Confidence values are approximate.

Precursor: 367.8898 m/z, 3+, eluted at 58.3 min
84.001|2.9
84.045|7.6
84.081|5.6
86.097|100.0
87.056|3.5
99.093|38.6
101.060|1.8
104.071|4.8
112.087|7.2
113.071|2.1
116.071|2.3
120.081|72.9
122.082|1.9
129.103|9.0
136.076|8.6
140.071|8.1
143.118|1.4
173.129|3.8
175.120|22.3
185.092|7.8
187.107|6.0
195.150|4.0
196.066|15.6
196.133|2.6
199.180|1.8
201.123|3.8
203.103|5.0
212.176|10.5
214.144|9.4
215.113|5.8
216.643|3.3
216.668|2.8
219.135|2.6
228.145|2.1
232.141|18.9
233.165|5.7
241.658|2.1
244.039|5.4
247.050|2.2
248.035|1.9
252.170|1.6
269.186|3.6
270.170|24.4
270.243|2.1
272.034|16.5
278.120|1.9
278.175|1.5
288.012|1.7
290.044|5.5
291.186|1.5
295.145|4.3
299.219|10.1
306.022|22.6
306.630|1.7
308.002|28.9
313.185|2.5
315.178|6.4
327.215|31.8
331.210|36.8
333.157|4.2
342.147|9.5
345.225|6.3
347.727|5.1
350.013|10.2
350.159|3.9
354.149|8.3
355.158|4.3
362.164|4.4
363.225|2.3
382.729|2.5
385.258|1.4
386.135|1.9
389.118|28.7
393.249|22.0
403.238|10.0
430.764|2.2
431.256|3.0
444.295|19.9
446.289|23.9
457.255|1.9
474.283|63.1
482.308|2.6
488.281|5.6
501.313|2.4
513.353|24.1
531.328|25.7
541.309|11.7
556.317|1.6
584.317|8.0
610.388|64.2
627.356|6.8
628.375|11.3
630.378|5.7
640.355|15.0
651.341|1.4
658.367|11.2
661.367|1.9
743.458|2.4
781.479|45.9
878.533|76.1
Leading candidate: RAVFPSIVGR
ID confidence: 99%
Modified residues: none
Elemental formula: C50H84N16O12
Theoretical neutral mass: 1100.6455 Da
Precursor error: +1.9 ppm
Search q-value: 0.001
Observed mass: 1100.648 Da
Annotation: 175.120 (y1), 232.141 (y2), 331.210 (y3), 444.295 (y4), 531.328 (y5), 628.375 (y6), 228.145 (b2), 327.215 (b3), 474.283 (b4), 658.367 (b6), 215.113 (y2-NH3), 457.255 (b4-NH3), 640.355 (b6-H2O), 299.219 (a3), 446.289 (a4), 630.378 (a6), 86.097 (imm L/I), 112.087 (imm R-NH3), 120.081 (imm F)

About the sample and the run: Source species: Homo sapiens. Data were acquired on peptides that had not been treated with a protease. Acquired on orbitrap.